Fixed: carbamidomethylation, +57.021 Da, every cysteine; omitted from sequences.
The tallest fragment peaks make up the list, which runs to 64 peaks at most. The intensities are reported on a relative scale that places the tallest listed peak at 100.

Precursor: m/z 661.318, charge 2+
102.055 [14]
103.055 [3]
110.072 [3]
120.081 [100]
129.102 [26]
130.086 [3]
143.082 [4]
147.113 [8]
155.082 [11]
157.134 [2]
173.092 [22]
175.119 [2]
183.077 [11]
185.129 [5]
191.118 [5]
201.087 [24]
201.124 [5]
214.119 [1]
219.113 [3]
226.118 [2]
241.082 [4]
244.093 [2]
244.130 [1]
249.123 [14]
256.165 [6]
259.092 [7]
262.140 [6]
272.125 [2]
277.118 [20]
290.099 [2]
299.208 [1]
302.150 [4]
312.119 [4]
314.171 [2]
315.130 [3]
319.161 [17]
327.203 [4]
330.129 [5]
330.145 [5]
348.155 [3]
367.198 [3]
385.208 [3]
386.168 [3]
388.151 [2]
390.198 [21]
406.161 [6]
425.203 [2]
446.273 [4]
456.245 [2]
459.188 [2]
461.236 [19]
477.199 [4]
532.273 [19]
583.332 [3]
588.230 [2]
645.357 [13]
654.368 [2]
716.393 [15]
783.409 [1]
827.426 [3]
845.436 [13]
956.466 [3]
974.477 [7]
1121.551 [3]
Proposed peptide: EAFQ[+0.9840]EALAAAGDK 0.99
Modifications: deamidation on Q4
Elemental formula: C57H88N14O22
Calculated mass: 1320.6198 Da
Intensity explained: 89%
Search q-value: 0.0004
Measured neutral mass: 1320.621 Da
Fragment annotation:
102.055 [14] [a1]
103.055 [3] [?]
110.072 [3] [?]
120.081 [100] [imm. F]
129.102 [26] [y1-H2O]
130.086 [3] [y1-NH3]
143.082 [4] [int AA]
147.113 [8] [y1]
155.082 [11] [?]
157.134 [2] [int AL-CO]
173.092 [22] [a2]
175.119 [2] [?]
183.077 [11] [b2-H2O]
185.129 [5] [int AL]
191.118 [5] [int AF-CO]
201.087 [24] [b2]
201.124 [5] [?]
214.119 [1] [int AAA]
219.113 [3] [int AF]
226.118 [2] [?]
241.082 [4] [int Q[+0.9840]E-H2O]
244.093 [2] [int AGD]
244.130 [1] [y2-H2O]
249.123 [14] [int FQ[+0.9840]-CO]
256.165 [6] [int ALA]
259.092 [7] [int Q[+0.9840]E]
262.140 [6] [y2]
272.125 [2] [?]
277.118 [20] [int FQ[+0.9840]]
290.099 [2] [?]
299.208 [1] [?]
302.150 [4] [?]
312.119 [4] [int Q[+0.9840]EA-H2O]
314.171 [2] [int EAL]
315.130 [3] [int AAGD]
319.161 [17] [y3]
327.203 [4] [int ALAA]
330.129 [5] [int Q[+0.9840]EA]
330.145 [5] [b3-H2O]
348.155 [3] [b3]
367.198 [3] [?]
385.208 [3] [int EALA]
386.168 [3] [?]
388.151 [2] [int FQ[+0.9840]E-H2O]
390.198 [21] [y4]
406.161 [6] [int FQ[+0.9840]E]
425.203 [2] [?]
446.273 [4] [?]
456.245 [2] [?]
459.188 [2] [b4-H2O]
461.236 [19] [y5]
477.199 [4] [b4]
532.273 [19] [y6]
583.332 [3] [?]
588.230 [2] [b5-H2O]
645.357 [13] [y7]
654.368 [2] [?]
716.393 [15] [y8]
783.409 [1] [?]
827.426 [3] [y9-H2O]
845.436 [13] [y9]
956.466 [3] [y10-H2O]
974.477 [7] [y10]
1121.551 [3] [y11]

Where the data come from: This sample is of Rattus norvegicus origin. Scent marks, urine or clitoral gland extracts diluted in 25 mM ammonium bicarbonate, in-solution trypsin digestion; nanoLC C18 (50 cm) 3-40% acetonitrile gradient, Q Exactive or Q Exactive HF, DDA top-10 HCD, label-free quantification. Conditions of this sample: method: nanoLC-MS/MS, data-dependent acquisition, label-free. The peptides result from digestion with trypsin.